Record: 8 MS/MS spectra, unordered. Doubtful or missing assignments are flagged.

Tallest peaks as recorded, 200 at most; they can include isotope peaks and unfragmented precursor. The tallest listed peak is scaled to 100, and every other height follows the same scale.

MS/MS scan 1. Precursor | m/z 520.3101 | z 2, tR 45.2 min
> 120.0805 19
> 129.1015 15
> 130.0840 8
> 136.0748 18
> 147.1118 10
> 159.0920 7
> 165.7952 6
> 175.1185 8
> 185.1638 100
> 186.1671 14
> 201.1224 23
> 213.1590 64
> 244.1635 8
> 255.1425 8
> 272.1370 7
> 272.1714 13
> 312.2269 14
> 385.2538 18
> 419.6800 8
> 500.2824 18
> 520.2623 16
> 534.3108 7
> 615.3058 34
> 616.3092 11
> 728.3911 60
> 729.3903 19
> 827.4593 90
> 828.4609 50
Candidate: VIVLDDLPR, firm, 99%
Modifications: none
Formula: C47H82N12O14
From protein: Fatty Acid CoA Synthetase family (acs-11, Q20264)
Residues: 477-485
Taxon: Caenorhabditis elegans
Order taken from the database: V1-I2
Explained peaks: 185.1638 (a2) | 827.4593 (y7) | 213.1590 (b2) | 728.3911 (y6) | 828.4609 (y7 isotope) | 615.3058 (y5) | 729.3903 (y6 isotope) | 385.2538 (y3) | 500.2824 (y4) | 312.2269 (b3) | 186.1671 (a2 isotope) | 272.1714 (y2) | 616.3092 (y5 isotope) | 175.1185 (y1) | 255.1425 (y2-NH3)

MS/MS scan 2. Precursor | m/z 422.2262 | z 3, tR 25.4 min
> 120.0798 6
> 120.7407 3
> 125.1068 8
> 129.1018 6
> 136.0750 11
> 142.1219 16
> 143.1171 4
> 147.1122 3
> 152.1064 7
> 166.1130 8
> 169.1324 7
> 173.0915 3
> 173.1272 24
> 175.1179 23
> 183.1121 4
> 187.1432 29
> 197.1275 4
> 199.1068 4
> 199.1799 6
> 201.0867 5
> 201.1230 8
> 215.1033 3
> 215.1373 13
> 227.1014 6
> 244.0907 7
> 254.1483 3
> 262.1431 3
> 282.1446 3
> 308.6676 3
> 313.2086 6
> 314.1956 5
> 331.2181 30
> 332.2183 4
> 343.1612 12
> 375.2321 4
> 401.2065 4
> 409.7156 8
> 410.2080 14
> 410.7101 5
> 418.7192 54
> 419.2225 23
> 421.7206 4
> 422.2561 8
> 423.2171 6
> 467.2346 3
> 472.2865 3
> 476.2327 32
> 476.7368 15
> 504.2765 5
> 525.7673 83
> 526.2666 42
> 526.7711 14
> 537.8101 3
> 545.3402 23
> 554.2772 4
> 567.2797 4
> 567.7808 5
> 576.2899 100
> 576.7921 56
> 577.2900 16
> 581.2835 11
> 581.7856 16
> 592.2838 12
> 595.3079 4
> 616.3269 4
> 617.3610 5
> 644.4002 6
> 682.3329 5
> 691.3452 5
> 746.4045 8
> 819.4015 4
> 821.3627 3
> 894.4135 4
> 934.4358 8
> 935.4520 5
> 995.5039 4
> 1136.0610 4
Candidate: LTVDQVYDRR, firm, 99%
Modifications: none
Formula: C54H89N17O18
From protein: Serine/threonine-protein phosphatase 2B catalytic subunit (tax-6, Q0G819)
Residues: 53-62
Taxon: Caenorhabditis elegans
Order taken from the database: Q5-D8
Explained peaks: 576.2899 (y9²⁺) | 525.7673 (y8²⁺) | 576.7921 (y9²⁺ isotope) | 418.7192 (y6²⁺) | 526.2666 (y8²⁺ isotope) | 476.2327 (y7²⁺) | 331.2181 (y2) | 187.1432 (a2) | 173.1272 (internal TV-CO) | 175.1179 (y1) | 419.2225 (y6²⁺ isotope) | 577.2900 (y9²⁺ 2nd isotope) | 476.7368 (y7²⁺ isotope) | 526.7711 (y8²⁺ 2nd isotope) | 410.2080 (y6-NH3²⁺) | 215.1373 (b2) | 592.2838 (y4-NH3) | 343.1612 (internal VDQ) | 136.0750 (imm(Y)) | 201.1230 (internal TV) | 409.7156 (y6-H2O²⁺) | 166.1130 (y2²⁺) | 244.0907 (internal DQ) | 313.2086 (y2-H2O) | 567.7808 (y9-NH3²⁺) | 691.3452 (y5-NH3) | 410.7101 (y6-NH3²⁺ isotope) | 819.4015 (y6-NH3) | 183.1121 (internal TV-H2O) | 567.2797 (y9-H2O²⁺) | 197.1275 (b2-H2O) | 332.2183 (y2 isotope) | 215.1033 (internal VD)

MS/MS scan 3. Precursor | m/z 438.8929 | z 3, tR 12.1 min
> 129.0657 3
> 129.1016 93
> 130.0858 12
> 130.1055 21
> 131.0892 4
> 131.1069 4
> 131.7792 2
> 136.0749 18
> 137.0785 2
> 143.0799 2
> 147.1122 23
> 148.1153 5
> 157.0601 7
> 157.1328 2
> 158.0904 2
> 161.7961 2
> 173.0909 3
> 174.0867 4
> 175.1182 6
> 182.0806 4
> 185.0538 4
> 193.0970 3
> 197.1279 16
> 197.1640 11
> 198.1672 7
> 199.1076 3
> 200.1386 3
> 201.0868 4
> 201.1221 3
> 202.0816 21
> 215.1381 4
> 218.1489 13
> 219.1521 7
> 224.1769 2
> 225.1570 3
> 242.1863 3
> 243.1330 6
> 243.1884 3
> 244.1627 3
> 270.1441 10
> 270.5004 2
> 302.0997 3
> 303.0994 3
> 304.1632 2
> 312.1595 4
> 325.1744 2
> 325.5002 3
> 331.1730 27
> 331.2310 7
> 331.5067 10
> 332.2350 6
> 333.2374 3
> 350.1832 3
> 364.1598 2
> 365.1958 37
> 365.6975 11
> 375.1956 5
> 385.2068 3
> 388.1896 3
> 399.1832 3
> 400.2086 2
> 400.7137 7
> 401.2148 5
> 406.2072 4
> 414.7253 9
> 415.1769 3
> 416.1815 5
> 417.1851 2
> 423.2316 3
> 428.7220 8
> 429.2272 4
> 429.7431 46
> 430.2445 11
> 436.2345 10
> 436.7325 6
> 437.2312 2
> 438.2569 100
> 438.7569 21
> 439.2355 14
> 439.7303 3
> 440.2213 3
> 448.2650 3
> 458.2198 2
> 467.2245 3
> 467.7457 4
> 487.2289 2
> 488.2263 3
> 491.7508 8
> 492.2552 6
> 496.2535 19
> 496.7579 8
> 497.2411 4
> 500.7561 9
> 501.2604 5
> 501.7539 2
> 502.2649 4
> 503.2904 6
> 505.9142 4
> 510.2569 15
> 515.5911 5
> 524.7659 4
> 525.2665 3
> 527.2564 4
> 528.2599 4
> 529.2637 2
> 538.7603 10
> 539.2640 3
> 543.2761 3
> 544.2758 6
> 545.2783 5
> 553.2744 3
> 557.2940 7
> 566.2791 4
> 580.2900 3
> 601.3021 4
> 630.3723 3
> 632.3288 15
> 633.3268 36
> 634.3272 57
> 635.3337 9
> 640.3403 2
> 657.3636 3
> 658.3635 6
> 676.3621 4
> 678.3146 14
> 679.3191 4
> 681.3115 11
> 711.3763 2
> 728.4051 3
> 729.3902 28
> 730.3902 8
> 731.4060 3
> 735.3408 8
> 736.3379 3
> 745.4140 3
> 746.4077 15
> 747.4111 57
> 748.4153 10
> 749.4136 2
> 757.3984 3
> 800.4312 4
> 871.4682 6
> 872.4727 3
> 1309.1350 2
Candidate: SNLEAAPEKAER, firm, 99%
Modifications: none
Formula: C54H91N17O21
From protein: Structural maintenance of chromosomes protein 4 (smc-4, Q20060)
Residues: 432-443
Taxon: Caenorhabditis elegans
Order taken from the database: S1-N2
Explained peaks: 365.1958 (y6²⁺) | 729.3902 (y6) | 202.0816 (b2) | 632.3288 (y5) | 365.6975 (y6²⁺ isotope) | 436.2345 (y8²⁺) | 500.7561 (y9²⁺) | 730.3902 (y6 isotope) | 491.7508 (y9-H2O²⁺) | 557.2940 (y10²⁺) | 400.7137 (y7²⁺) | 436.7325 (y8²⁺ isotope) | 492.2552 (y9-H2O²⁺ isotope) | 175.1182 (y1) | 871.4682 (y8) | 503.2904 (y4) | 501.2604 (y9²⁺ isotope) | 401.2148 (y7²⁺ isotope) | 375.1956 (y3) | 185.0538 (b2-NH3) | 800.4312 (y7) | 497.2411 (b5-H2O) | 174.0867 (a2) | 872.4727 (y8 isotope) | 385.2068 (internal LEAA) | 711.3763 (y6-H2O) | 437.2312 (y8²⁺ 2nd isotope) | 158.0904 (y1-NH3) | 458.2198 (internal EKAE) | 304.1632 (y2)

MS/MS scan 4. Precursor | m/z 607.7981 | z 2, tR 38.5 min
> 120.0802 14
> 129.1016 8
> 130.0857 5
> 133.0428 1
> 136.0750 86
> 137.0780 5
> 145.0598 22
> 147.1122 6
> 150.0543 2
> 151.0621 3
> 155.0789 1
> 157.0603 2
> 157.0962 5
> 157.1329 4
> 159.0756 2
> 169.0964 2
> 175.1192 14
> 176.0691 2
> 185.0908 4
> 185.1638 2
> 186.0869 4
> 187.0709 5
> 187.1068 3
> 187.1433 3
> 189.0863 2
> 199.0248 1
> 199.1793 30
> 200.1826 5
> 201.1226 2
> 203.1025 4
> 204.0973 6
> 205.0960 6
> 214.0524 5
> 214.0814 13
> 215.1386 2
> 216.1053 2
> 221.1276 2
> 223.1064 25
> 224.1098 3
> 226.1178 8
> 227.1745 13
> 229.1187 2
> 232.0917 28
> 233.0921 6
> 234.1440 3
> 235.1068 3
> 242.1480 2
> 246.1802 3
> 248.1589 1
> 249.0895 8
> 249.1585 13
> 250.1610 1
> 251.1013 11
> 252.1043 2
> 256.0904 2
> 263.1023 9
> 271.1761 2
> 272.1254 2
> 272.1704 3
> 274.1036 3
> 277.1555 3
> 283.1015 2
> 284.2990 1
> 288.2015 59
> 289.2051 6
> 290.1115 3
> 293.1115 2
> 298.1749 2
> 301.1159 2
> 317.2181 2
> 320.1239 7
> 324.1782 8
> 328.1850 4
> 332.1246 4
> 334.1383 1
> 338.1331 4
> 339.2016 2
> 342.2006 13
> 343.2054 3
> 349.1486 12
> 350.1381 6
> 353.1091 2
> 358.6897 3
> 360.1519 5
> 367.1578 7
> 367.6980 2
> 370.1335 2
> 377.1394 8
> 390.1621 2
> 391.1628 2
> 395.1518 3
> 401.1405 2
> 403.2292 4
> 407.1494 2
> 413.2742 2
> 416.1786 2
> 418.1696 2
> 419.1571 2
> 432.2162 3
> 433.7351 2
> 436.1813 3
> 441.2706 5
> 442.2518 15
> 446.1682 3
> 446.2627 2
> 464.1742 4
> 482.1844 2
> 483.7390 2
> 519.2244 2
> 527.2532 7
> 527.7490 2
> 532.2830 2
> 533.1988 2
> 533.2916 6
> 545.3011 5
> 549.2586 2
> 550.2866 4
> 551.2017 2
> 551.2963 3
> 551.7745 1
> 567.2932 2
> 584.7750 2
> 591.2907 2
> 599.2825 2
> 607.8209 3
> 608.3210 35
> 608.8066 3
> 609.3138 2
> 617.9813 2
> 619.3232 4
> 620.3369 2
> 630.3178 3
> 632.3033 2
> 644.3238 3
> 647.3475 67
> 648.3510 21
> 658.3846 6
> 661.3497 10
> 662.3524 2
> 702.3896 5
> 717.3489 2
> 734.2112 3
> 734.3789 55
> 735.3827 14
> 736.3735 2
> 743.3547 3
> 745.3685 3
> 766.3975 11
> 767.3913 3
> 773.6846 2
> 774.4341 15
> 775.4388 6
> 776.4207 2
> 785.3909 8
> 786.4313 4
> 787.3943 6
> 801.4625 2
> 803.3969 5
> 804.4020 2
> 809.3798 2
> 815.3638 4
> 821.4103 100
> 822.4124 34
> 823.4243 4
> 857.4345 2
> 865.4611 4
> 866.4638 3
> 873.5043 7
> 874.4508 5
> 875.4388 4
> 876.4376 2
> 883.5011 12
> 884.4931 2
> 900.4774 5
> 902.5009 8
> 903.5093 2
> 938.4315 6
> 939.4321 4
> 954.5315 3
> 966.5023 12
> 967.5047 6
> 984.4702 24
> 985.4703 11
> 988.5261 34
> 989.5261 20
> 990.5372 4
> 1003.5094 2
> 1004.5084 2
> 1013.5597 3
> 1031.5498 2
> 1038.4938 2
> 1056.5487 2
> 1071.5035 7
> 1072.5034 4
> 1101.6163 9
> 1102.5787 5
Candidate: TM[Oxidation]TVFSLM[Oxidation]PR, good, 90%
Modifications: oxidation on M2 and oxidation on M8
Formula: C52H87N13O16S2
From protein: COP9 signalosome complex subunit 6 (csn-6, Q95PZ0)
Residues: 272-281
Taxon: Caenorhabditis elegans
Order taken from the database: T1-M2, L7-M8
Explained peaks: 175.1192 (y1) | 120.0802 (imm(F)) | 966.5023 (y8) | 766.3975 (y6) | 249.0895 (b2) | 350.1381 (b3) | 967.5047 (y8 isotope) | 702.3896 (y6-CH4SO) | 332.1246 (b3-H2O) | 619.3232 (y5) | 185.0908 (b2-CH4SO) | 865.4611 (y7) | 866.4638 (y7 isotope) | 272.1704 (y2) | 532.2830 (y4) | 801.4625 (y7-CH4SO) | 599.2825 (prec-NH3²⁺)

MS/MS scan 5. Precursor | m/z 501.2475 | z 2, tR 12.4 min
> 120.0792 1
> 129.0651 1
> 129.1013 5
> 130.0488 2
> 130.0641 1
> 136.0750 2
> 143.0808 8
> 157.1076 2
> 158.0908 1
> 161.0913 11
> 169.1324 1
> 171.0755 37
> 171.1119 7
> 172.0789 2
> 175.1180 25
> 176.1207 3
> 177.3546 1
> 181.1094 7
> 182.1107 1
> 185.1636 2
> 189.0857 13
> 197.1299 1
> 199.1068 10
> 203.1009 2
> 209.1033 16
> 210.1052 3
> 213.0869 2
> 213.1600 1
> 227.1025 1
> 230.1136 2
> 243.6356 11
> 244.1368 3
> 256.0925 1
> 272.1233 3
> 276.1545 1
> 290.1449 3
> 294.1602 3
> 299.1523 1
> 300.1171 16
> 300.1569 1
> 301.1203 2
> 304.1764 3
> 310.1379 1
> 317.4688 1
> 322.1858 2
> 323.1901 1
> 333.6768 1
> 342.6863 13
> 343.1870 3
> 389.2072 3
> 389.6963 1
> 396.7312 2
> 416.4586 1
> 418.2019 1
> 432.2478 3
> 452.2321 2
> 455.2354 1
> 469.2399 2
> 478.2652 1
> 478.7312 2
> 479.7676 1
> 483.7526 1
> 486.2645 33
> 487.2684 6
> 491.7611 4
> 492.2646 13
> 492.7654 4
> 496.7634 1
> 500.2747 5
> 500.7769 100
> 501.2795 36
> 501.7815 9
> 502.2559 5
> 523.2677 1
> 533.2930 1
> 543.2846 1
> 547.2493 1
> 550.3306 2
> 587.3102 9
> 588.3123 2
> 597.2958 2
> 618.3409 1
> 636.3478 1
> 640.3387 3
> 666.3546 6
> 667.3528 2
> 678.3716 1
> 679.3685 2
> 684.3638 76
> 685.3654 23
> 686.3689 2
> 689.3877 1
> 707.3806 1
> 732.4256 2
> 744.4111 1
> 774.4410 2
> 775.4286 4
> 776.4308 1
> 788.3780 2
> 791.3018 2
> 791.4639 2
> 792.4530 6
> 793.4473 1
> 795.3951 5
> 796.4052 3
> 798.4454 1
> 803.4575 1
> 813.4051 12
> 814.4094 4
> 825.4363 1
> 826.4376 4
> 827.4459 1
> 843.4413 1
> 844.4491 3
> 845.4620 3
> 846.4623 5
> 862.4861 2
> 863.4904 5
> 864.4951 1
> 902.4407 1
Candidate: STEPTPVDR, firm, 99%
Modifications: none
Formula: C41H68N12O17
From protein: Unconventional prefoldin RPB5 interactor (uri-1, Q966M4)
Residues: 381-389
Taxon: Caenorhabditis elegans
Order taken from the database: S1-T2, P6-V7
Explained peaks: 684.3638 (y6) | 171.0755 (b2-H2O) | 486.2645 (y4) | 175.1180 (y1) | 685.3654 (y6 isotope) | 300.1171 (b3-H2O) | 342.6863 (y6²⁺) | 189.0857 (b2) | 813.4051 (y7) | 243.6356 (y4²⁺) | 161.0913 (a2) | 199.1068 (internal PT) | 587.3102 (y5) | 171.1119 (internal PT-CO) | 487.2684 (y4 isotope) | 666.3546 (y6-H2O) | 795.3951 (y7-H2O) | 814.4094 (y7 isotope) | 343.1870 (y6²⁺ isotope) | 176.1207 (y1 isotope) | 290.1449 (y2) | 294.1602 (y5²⁺) | 244.1368 (y4²⁺ isotope) | 796.4052 (y7-H2O isotope) | 301.1203 (b3-H2O isotope) | 588.3123 (y5 isotope) | 667.3528 (y6-H2O isotope) | 172.0789 (b2-H2O isotope) | 469.2399 (y4-NH3) | 686.3689 (y6 2nd isotope) | 157.1076 (y1-H2O) | 227.1025 (internal EP) | 158.0908 (y1-NH3) | 333.6768 (y6-H2O²⁺)

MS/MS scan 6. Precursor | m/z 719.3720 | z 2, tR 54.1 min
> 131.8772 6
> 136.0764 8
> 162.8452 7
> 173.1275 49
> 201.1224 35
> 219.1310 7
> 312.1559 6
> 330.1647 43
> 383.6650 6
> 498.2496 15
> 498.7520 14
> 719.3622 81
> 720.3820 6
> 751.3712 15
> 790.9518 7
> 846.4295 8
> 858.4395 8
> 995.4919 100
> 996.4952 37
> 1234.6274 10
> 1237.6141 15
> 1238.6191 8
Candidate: TVELPFGTFAEAR, good, 90%
Modifications: none
Formula: C66H100N16O20
From protein: Cystathionine beta-synthase cbs-1 (cbs-1, G5EFH8)
Residues: 130-142
Taxon: Caenorhabditis elegans
Order taken from the database: T1-V2, P5-F6, G7-R13
Explained peaks: 995.4919 (y9) | 173.1275 (a2) | 330.1647 (b3) | 996.4952 (y9 isotope) | 201.1224 (b2) | 498.2496 (y9²⁺) | 751.3712 (y7) | 1237.6141 (y11) | 498.7520 (y9²⁺ isotope) | 1238.6191 (y11 isotope) | 312.1559 (b3-H2O)

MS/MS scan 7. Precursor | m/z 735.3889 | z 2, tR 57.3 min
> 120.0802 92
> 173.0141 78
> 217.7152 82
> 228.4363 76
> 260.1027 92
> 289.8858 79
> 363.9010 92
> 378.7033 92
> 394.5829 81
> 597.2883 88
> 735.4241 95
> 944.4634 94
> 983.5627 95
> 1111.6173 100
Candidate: MGAVQAILEEVGPR, tentative, 60%; alternatively other, tentative, 40%
Explained peaks: 1111.6173 (y10) | 983.5627 (y9) | 260.1027 (b3)

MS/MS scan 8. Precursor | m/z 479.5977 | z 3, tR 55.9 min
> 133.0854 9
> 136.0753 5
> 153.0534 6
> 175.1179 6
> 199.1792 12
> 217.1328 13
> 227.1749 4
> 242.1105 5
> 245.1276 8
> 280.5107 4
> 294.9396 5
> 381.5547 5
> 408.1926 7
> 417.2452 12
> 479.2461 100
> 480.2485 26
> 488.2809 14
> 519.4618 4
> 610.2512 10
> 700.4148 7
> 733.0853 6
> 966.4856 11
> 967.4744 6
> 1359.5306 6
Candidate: IIPFYSDLALER, good, 90%
Modifications: none
Formula: C68H105N15O19
From protein: Eukaryotic translation initiation factor 3 subunit A (egl-45, P34339)
Residues: 463-474
Taxon: Caenorhabditis elegans
Order taken from the database: P3-F4, Y5-L8, L10-E11
Explained peaks: 488.2809 (y4) | 417.2452 (y3) | 199.1792 (a2) | 966.4856 (y8) | 610.2512 (internal PFYSD) | 408.1926 (internal PFY) | 175.1179 (y1) | 136.0753 (imm(Y)) | 227.1749 (b2)

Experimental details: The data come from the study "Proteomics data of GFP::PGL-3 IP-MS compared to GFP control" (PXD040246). The origin of the sample is Caenorhabditis elegans. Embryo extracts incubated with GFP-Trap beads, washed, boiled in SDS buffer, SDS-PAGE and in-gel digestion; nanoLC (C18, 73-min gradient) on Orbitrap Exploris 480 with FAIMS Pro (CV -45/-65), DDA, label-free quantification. Recorded for this sample: material: embryos; treatment: heat stress (26 °C); extract: GFP-Trap immunoprecipitation. Proteins were proteolysed with trypsin. MS/MS on Orbitrap Exploris 480, fragmentation by HCD.